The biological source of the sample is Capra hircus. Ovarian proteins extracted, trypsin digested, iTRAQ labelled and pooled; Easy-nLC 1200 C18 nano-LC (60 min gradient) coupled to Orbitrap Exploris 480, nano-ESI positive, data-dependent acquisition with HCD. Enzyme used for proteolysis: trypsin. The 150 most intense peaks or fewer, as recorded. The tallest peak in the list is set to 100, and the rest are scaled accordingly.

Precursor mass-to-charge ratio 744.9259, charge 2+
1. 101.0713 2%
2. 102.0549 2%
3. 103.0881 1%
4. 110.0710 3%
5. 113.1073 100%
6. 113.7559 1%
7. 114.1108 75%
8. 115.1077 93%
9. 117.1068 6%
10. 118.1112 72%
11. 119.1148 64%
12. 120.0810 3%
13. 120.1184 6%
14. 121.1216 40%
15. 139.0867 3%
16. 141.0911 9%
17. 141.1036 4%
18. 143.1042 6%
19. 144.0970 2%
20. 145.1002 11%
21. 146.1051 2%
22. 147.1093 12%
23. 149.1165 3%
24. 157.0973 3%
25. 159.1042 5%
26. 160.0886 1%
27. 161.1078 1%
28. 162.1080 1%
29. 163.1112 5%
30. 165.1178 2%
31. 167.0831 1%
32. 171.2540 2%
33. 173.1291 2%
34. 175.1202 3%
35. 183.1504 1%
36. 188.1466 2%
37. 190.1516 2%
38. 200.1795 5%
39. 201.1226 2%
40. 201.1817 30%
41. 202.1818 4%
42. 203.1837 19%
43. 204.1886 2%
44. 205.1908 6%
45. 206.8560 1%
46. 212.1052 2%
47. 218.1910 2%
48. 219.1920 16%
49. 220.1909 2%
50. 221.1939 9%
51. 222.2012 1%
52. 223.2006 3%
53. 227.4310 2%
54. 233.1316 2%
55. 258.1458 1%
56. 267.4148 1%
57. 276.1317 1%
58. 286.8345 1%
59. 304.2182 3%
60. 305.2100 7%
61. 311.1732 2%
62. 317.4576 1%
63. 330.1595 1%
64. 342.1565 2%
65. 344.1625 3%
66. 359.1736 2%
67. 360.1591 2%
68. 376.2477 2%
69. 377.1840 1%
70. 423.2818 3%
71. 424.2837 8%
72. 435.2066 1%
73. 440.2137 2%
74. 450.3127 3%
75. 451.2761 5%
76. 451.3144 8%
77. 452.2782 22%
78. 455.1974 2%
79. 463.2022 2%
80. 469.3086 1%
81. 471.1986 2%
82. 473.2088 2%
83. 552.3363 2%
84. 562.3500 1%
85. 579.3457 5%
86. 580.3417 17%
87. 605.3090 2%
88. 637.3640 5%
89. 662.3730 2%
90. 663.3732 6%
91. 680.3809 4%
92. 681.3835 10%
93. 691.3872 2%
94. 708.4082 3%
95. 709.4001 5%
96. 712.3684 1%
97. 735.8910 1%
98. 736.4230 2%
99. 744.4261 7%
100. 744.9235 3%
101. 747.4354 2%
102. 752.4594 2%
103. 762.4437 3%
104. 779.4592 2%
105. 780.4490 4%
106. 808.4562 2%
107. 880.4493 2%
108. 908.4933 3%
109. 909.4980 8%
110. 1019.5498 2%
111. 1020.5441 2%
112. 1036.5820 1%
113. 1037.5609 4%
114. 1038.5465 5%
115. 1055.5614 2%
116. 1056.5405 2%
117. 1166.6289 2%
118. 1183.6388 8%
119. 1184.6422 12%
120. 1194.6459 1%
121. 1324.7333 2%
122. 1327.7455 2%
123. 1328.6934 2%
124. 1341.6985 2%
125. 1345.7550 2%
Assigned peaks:
y1+	451.31
y3+	709.40
y4+	808.46
y6+	1037.56
b1+	452.28
b2+	580.34
b3+	681.38
b4+	780.45
b5+	909.50
b6+	1038.55
y2-H2O+	562.35
y3-H2O+	691.39
y6-H2O+	1019.55
b3-H2O+	663.37
b4-H2O+	762.44
a1+	424.28
a2+	552.34
a4+	752.46
parent-NH3++	736.42
parent++	744.92
immonium Q	101.07
immonium E	102.05
tag ion	305.21
tag reporter	113.11
tag reporter	114.11
tag reporter	115.11
tag reporter	117.11
tag reporter	118.11
tag reporter	119.11
tag reporter	120.12
tag reporter	121.12
y6-H2O+ isotope	1020.54
First choice: (itraq8)-FQTVEEK(itraq8)
Conf.: near certain, 99%
Not ruled out: none
Formula: C53[13C]14H109N15[15N]2O20
Theoretical neutral mass: 1487.8445 Da
Matched intensity: 65%
Cleavages seen: 6 of 6
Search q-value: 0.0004
Neutral mass: 1487.837 Da
Order not shown by the fragments: none